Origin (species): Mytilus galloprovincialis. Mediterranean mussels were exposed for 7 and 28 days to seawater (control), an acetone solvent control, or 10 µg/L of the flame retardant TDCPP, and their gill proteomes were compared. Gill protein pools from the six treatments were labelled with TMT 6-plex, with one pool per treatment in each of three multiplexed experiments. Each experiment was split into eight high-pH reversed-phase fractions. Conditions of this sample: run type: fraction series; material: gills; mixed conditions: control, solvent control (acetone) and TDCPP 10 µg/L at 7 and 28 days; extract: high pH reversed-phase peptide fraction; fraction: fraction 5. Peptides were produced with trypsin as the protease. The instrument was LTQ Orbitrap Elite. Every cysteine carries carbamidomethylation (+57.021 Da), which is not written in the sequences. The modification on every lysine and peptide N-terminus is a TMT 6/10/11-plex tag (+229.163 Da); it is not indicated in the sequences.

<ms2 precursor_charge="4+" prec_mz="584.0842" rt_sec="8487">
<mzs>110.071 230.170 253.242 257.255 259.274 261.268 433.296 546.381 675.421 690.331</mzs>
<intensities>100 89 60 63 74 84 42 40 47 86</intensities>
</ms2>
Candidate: MVDDVFDKHIEIGK
Estimated probability: 0.90
PTMs: only the fixed ones
Formula: C97[13C]12H176N21[15N]3O29S
Error: +0.3 ppm
Organism: Mytilus galloprovincialis
Observed mass: 2332.308 Da
Order not fixed by the main ion series: M1-D4, V5-I10, G13-K14
Interpreted peaks: 110.07 -> imm. H | 230.17 -> tag ion | 433.30 -> y2 | 546.38 -> y3 | 675.42 -> y4 | 690.33 -> b4